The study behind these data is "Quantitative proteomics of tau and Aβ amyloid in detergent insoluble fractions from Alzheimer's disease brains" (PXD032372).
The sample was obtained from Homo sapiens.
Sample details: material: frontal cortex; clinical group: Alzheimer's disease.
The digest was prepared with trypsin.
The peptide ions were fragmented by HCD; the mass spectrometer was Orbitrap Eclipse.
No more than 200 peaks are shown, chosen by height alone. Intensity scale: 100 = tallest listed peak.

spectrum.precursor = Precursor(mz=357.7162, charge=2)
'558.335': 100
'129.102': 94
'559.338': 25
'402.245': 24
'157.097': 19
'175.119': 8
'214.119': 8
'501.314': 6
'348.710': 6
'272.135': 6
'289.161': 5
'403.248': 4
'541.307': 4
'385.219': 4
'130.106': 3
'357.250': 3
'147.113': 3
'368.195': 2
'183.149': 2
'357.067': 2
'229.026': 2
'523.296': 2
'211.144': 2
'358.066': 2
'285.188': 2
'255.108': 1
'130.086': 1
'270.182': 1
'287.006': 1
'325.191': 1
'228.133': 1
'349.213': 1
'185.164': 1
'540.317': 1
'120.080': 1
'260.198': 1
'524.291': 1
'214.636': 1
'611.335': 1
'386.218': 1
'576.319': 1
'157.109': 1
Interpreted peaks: 129.102 is a2, 130.106 is a2 13C, 157.097 is b2, 157.109 is y1-H2O, 175.119 is y1, 214.119 is b3, 228.133 is internal-LN, 270.182 is internal-GVL, 272.135 is y2-NH3, 289.161 is y2, 348.710 is prec-H2O 2+, 349.213 is prec-H2O 2+ 13C, 385.219 is y3-NH3, 402.245 is y3, 403.248 is y3 13C, 501.314 is y4, 540.317 is b6, 541.307 is y5-NH3, 558.335 is y5, 559.338 is y5 13C
Assignment: GVGVLNR, secure, 99%
Mods: none
Elemental formula: C30H55N11O9
Theoretical neutral mass: 713.4184 Da
Error: -0.8 ppm
Matched intensity: 91%
Cleavages seen: 5 of 6
Termini: one end was not made by the enzyme
Stretches of unproven order: G1-V2